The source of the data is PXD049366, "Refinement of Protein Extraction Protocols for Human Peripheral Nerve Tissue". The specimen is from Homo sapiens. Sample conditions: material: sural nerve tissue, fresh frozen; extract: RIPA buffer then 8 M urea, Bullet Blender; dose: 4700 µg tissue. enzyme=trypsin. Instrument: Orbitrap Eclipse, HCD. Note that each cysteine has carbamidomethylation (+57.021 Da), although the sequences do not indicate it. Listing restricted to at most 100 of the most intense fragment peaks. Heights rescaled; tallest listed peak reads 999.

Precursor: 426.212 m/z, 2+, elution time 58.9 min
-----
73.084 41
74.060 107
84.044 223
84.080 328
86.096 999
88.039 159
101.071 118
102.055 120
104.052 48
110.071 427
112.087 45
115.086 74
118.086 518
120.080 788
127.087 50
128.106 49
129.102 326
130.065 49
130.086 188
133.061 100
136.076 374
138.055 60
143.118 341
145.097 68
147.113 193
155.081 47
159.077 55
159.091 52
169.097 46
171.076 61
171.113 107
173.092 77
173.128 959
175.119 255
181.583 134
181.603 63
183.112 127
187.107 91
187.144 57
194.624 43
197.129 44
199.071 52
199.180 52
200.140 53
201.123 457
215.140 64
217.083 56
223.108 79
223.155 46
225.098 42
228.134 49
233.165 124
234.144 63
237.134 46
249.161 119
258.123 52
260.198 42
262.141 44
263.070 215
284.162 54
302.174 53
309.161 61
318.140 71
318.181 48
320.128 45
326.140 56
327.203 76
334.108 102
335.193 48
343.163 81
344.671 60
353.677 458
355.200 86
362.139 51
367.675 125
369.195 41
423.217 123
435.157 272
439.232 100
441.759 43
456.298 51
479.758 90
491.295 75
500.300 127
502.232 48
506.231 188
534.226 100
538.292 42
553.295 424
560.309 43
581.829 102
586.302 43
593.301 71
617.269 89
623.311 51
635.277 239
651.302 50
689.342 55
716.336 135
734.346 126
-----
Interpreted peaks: 118.086: y1 +V | 651.302: y6 | 201.123: b2 +TV | 302.174: b3 +T | 635.277: b6 +AM(ox)D | 734.346: b7 +V | 183.112: b2-18 | 284.162: b3-18 | 355.200: b4-18 | 502.232: b5-18 | 617.269: b6-18 | 716.336: b7-18 | 74.060: a1 | 173.128: a2 | 320.128: TAM(ox) internal | 334.108: AM(ox)D internal | 362.139: M(ox)DV internal | 435.157: TAM(ox)D internal | 88.039: imm. D | 104.052: imm. M
Shortlist:
1. TVTAM(ox)DVV	good, 95%
Mods: oxidation on M5
Elemental formula: C35H62N8O14S
Calculated monoisotopic mass: 850.4106 Da
Backbone bonds with an ion: 4 of 7
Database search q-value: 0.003
Termini: one end was not made by the enzyme